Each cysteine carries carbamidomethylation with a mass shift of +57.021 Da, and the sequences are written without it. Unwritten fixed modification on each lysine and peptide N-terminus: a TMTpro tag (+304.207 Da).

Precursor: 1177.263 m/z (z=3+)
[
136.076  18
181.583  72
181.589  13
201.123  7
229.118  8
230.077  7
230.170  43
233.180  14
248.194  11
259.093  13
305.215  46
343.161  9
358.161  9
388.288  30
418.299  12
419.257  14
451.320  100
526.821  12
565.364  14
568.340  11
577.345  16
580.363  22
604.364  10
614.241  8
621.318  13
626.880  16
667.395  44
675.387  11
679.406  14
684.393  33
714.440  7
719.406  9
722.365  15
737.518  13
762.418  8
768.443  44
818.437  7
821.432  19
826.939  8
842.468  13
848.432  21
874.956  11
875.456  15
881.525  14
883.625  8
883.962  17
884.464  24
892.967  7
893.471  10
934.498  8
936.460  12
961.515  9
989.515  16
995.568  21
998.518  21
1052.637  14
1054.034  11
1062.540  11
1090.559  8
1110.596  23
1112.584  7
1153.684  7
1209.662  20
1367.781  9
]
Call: KNSNTVDSS[Phospho]ENVEEVVDNLTSEK (weak, 55%) / KNSNTVDS[Phospho]SENVEEVVDNLTSEK (weak, 40%)
The doubt is over which residue is modified.
Protein match: KS1 protein (PF3D7_1441100, Q8IL59)
Position in protein: 5-27
Species: Plasmodium falciparum
Neutral mass: 3528.767 Da
Fragment ions for the leading candidate: [(451.32, "y1"), (580.36, "y2"), (667.40, "y3"), (768.44, "y4"), (881.53, "y5"), (995.57, "y6"), (1110.60, "y7"), (1209.66, "y8"), (737.52, "b1"), (1052.64, "b4"), (526.82, "b4++"), (1153.68, "b5"), (577.35, "b5++"), (626.88, "b6++"), (1367.78, "b7"), (684.39, "b7++"), (568.34, "b5-H2O++"), (675.39, "b7-H2O++"), (762.42, "b9-H3PO4++"), (826.94, "b10-H3PO4++"), (883.96, "b11-H3PO4++"), (1062.54, "b14-H3PO4++"), (201.12, "internal TV"), (229.12, "internal VE"), (230.08, "internal DN"), (259.09, "internal EE"), (343.16, "internal ENV"), (358.16, "internal VEE"), (305.22, "cleaved tag"), (884.46, "b11-H3PO4++ M+1")]

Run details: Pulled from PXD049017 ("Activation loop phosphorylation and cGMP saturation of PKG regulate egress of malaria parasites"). This one is from Plasmodium falciparum 3D7. The protein sample was treated with trypsin for digestion. MS2 spectra: HCD, acquired on Orbitrap Eclipse.